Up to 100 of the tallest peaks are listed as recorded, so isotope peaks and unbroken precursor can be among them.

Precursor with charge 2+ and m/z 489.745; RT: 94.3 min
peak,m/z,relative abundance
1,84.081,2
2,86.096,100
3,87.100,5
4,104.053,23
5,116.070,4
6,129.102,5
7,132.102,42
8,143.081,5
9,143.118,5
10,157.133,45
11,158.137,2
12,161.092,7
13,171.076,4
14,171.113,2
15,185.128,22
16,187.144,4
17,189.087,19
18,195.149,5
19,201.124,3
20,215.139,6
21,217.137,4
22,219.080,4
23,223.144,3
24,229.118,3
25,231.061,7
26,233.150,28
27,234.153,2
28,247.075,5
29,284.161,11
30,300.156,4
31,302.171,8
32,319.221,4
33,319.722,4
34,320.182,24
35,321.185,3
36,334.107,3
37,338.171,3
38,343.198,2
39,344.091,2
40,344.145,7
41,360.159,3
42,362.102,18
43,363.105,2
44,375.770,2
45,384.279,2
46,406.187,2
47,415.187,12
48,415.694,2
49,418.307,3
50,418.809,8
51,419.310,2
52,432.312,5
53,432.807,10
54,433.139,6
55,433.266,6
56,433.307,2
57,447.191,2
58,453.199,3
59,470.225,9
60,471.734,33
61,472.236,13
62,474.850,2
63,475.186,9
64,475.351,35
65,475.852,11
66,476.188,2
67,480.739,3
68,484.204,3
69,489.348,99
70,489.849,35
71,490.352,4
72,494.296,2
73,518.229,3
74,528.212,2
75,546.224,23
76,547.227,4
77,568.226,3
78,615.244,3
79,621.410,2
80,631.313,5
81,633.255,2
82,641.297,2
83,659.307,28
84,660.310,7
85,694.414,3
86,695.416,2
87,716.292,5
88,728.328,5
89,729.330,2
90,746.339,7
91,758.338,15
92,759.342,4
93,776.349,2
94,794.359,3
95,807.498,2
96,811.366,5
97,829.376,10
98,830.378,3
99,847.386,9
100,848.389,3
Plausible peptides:
1. ALDDMISTL (confidence 0.99)
Mods: none
Molecular formula: C41H71N9O16S
Theoretical neutral mass: 977.4739 Da
Matched intensity: 57%
From protein: T-complex protein 1 subunit gamma (CCT3, P49368)
Fragment assignments:
- 86.096: immonium L/I
- 87.100: immonium L/I M+1
- 104.053: immonium M
- 132.102: y1
- 157.133: a2
- 158.137: a2 M+1
- 161.092: internal-ST-CO
- 171.076: internal-ST-H2O
- 185.128: b2
- 189.087: internal-ST
- 201.124: internal-IS
- 215.139: y2-H2O
- 219.080: internal-DM-CO
- 229.118: internal-LD
- 231.061: internal-DD
- 233.150: y2
- 234.153: y2 M+1
- 247.075: internal-DM
- 300.156: b3
- 302.171: y3-H2O
- 320.182: y3
- 321.185: y3 M+1
- 344.145: internal-LDD
- 360.159: internal-DMI
- 362.102: internal-DDM
- 363.105: internal-DDM M+1
- 415.187: b4
- 433.266: y4
- 447.191: internal-DMIS
- 475.186: internal-LDDM
- 476.188: internal-LDDM M+1
- 480.739: prec-H2O(2+)
- 518.229: a5
- 528.212: b5-H2O
- 546.224: b5
- 547.227: b5 M+1
- 631.313: a6
- 641.297: b6-H2O
- 659.307: b6
- 660.310: b6 M+1
- 728.328: b7-H2O
- 729.330: b7-H2O M+1
- 746.339: b7
- 776.349: y7-H2O
- 794.359: y7
- 829.376: b8-H2O
- 830.378: b8-H2O M+1
- 847.386: b8
- 848.389: b8 M+1

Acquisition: Origin (species): Homo sapiens. The sample: run type: fraction series; strain: SK-N-MC expressing HLA-A*02:01; material: cells; health: Ewing sarcoma; treatment: interferon gamma; dose: 100 IU/mL; time: 24 h; extract: HLA class I peptides (bb7.2 immunoprecipitation); fraction: 6. Digestion: none; peptides measured without protease treatment. Instrument: Orbitrap Fusion (fragmentation by HCD).